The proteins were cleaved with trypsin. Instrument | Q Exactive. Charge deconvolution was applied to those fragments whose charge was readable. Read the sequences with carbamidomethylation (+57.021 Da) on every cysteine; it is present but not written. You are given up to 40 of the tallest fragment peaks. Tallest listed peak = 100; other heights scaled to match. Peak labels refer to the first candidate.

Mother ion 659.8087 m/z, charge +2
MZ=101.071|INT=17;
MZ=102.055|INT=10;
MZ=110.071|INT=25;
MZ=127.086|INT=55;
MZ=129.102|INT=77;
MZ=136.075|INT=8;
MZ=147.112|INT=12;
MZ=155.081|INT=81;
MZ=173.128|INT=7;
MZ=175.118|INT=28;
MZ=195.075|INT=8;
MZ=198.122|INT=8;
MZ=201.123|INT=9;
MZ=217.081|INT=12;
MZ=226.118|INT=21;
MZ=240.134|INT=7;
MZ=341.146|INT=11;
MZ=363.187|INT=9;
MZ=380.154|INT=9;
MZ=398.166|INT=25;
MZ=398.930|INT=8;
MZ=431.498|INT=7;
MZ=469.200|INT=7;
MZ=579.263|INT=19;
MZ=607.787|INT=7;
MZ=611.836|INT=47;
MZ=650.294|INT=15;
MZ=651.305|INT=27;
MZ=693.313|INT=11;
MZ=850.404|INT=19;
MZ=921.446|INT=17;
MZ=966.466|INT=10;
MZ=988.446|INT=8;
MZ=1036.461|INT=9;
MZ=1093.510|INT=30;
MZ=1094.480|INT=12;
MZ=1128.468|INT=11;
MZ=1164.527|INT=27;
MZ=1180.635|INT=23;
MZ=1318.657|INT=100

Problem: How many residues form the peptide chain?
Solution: 14 residues.

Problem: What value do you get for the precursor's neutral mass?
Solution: Taking the proton mass 1.00728 off the m/z and then multiplying by 2 gives 1317.603 Da.

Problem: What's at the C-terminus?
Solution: It is serine (S).

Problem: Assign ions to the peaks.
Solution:
- 363.187: y3 +KES
- 579.263: y5 +SE
- 650.294: y6 +A
- 850.404: y8 +TV
- 921.446: y9 +A
- 1036.461: y10 +D
- 1093.510: y11 +G
- 1164.527: y12 +A
- 155.081: b2 +GP
- 226.118: b3 +A
- 398.166: b5 +GD
- 469.200: b6 +A
- 217.081: y2-H2O
- 380.154: b5-H2O
- 127.086: a2
- 198.122: a3
- 651.305: parent-NH3++
- 173.128: internal TV-CO
- 201.123: internal TV
- 341.146: internal PAGD
- 102.055: imm. E

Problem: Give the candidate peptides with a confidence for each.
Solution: GPAGDATVASEKES
Match confidence: very strong

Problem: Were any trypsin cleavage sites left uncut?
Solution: The count is 1, after K12.

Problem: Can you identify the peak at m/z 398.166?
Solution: Ion: b5. m/z: 398.166. Corresponds to the first 5 residues (GPAGD), charge 1+.